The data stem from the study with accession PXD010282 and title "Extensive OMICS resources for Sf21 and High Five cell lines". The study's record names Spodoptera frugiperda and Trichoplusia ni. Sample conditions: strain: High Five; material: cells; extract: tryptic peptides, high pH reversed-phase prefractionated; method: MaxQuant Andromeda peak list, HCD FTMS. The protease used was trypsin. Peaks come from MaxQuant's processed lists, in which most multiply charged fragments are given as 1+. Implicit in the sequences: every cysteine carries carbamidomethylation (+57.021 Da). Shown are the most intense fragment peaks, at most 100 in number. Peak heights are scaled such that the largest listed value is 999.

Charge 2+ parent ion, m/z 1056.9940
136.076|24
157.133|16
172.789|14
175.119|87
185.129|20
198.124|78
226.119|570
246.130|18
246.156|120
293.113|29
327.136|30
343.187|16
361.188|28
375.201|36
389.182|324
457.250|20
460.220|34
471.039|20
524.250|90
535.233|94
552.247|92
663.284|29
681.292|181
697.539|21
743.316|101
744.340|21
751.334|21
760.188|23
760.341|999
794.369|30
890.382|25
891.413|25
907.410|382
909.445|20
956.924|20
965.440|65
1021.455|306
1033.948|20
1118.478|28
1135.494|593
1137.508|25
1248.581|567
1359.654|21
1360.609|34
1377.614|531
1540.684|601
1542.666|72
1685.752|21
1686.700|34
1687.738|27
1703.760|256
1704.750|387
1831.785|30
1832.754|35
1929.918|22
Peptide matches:
1) IAPQYYELNNFPQCEAR (99%)
Mass error: -0.0 ppm; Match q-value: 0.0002; Residues whose order the peaks leave open: I1-A2
Assignments:
ion	m/z
y1	175.119
y2	246.156
y3	375.201
y4	535.233
y5	663.284
y6	760.341
y7	907.410
y8	1021.455
y9	1135.494
y10	1248.581
y11	1377.614
y12	1540.684
y13	1703.760
y14	1831.785
b2	185.129
y6-NH3	743.316
y7-NH3	890.382
y9-NH3	1118.478
y11-NH3	1360.609
y13-H2O	1685.752
y13-NH3	1686.700
a2	157.133
PQ-CO internal	198.124
PQ internal	226.119
YE internal	293.113
YY internal	327.136
PQY internal	389.182
APQY internal	460.220
PQYY internal	552.247
PQYYE internal	681.292
PQYYEL internal	794.369
Imm-Y	136.076
y13 isotope	1704.750